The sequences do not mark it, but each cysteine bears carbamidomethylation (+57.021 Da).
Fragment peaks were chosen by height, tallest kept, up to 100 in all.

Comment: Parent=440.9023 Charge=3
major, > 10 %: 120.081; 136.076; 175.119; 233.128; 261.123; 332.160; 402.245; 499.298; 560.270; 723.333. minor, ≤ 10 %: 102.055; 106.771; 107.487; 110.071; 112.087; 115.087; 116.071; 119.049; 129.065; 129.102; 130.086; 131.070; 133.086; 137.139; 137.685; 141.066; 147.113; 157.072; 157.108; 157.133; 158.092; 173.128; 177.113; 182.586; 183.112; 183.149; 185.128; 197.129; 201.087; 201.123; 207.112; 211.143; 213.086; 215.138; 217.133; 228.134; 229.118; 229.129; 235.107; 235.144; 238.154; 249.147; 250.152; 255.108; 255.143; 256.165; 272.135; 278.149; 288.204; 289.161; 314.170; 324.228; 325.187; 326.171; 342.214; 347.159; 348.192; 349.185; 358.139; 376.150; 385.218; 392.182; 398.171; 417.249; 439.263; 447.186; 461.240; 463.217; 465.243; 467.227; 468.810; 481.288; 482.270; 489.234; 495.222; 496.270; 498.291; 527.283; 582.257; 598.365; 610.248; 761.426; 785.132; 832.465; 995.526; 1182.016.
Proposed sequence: LDPYAYVPLNR
Match confidence: 99%
Modifications: none
Elemental formula: C62H93N15O17
Calculated monoisotopic mass: 1319.6874 Da
Cleavages seen: 9 of 10
Source protein: RRP12-like protein (Rrp12, Q6P5B0)
Residues: 1245-1255
Species: Mus musculus
Measured neutral mass: 1319.685 Da
Ion assignments: 175.119 [y1 +R], 289.161 [y2 +N], 402.245 [y3 +L], 499.298 [y4 +P], 250.152 [y4++], 598.365 [y5 +V], 761.426 [y6 +Y], 832.465 [y7 +A], 995.526 [y8 +Y], 229.118 [b2 +LD], 326.171 [b3 +P], 489.234 [b4 +Y], 560.270 [b5 +A], 723.333 [b6 +Y], 157.108 [y1-H2O], 158.092 [y1-NH3], 272.135 [y2-NH3], 385.218 [y3-NH3], 481.288 [y4-H2O], 482.270 [y4-NH3], 201.123 [a2], 461.240 [a4], 183.149 [int. PL-CO], 197.129 [int. VP], 207.112 [int. YA-CO], 211.143 [int. PL], 213.086 [int. DP], 228.134 [int. LN], 233.128 [int. PY-CO], 235.107 [int. YA], 261.123 [int. PY], 325.187 [int. PLN], 332.160 [int. PYA], 376.150 [int. DPY], 398.171 [int. YAY], 447.186 [int. DPYA], 495.222 [int. PYAY], 112.087 [imm. R-NH3], 136.076 [imm. Y]

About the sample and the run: The sample comes from Mus musculus. Conditions of this sample: strain: Fh1-/- clone 1 cell line; material: cells; genotype: Fh1 knockout; time: 48 hours culture; extract: RIME immunoprecipitation, on-bead tryptic digest. The peptides come from proteins digested with trypsin. Fragment spectra were generated by HCD and measured on Q Exactive HF.